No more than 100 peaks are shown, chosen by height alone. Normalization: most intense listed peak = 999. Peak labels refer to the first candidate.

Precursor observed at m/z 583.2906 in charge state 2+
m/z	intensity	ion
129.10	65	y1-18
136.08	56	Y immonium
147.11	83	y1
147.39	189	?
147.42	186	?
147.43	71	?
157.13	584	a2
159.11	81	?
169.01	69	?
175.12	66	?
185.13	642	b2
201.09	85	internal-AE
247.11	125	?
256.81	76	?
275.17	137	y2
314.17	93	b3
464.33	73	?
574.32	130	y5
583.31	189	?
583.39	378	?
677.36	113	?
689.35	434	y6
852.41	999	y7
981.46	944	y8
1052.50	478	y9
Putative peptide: LAEYDGEIQK
Confidence in the match: near certain
Modified residues: none | Molecular formula: C51H80N12O19 | Precursor mass error: +0.3 ppm | Explained intensity: 75% | Cleavages seen: 7 of 9 | Protein's organism: Trichoplusia ni | Order not fixed by the main ion series: G6-I8

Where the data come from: Species listed for the study: Spodoptera frugiperda and Trichoplusia ni. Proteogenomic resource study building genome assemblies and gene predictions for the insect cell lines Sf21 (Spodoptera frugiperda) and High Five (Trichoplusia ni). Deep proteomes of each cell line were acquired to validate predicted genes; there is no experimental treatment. Recorded for this sample: strain: High Five; material: cells; extract: tryptic peptides, high pH reversed-phase prefractionated; method: MaxQuant Andromeda peak list, HCD FTMS. Proteins were proteolysed with trypsin. Fragment m/z values are singly charged equivalents where a charge could be assigned, and as recorded otherwise.